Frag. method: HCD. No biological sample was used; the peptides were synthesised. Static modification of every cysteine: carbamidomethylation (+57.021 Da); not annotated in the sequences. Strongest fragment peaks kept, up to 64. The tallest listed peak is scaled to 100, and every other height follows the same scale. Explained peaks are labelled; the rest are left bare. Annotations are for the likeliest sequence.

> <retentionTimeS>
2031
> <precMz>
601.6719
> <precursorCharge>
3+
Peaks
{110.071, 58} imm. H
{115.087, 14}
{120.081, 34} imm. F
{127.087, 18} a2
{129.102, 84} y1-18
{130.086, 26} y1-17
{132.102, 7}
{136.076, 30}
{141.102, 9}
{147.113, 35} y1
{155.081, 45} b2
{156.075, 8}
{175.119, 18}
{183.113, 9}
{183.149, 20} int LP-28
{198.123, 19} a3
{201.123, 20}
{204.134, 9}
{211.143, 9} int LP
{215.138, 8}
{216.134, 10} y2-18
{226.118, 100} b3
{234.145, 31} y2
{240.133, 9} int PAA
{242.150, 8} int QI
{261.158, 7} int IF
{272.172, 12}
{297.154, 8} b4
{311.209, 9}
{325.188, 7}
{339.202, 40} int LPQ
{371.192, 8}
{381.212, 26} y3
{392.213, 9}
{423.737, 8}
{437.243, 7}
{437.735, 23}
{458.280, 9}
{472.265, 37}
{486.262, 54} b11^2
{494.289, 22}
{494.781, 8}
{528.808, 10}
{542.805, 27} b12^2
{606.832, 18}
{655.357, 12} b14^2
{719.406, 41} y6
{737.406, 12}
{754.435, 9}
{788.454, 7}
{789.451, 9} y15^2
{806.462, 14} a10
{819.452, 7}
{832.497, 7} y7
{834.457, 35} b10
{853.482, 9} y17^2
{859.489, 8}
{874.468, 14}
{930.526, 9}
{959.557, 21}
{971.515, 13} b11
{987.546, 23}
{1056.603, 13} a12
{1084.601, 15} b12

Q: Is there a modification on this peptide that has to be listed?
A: None.

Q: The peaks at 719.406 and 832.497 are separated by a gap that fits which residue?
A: Gap 113.091: leucine or isoleucine (L/I), residue mass 113.084.

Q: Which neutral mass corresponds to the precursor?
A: From (m/z − 1.00728) × 3 we get 1801.994 Da.

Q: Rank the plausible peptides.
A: PGAAAARPAAHLPQIFSK - 0.99

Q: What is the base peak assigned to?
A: m/z 226.118, ion b3, the first 3 residues (PGA), charge 1+.

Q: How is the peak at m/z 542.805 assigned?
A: m/z 542.805, ion b12^2, the first 12 residues (PGAAAARPAAHL), charge 2+.

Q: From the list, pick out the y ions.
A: y1, y2, y3, y6, y7, y15 and y17.

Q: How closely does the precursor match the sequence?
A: Referenced to the computed m/z of 601.6723, the error is -0.7 ppm.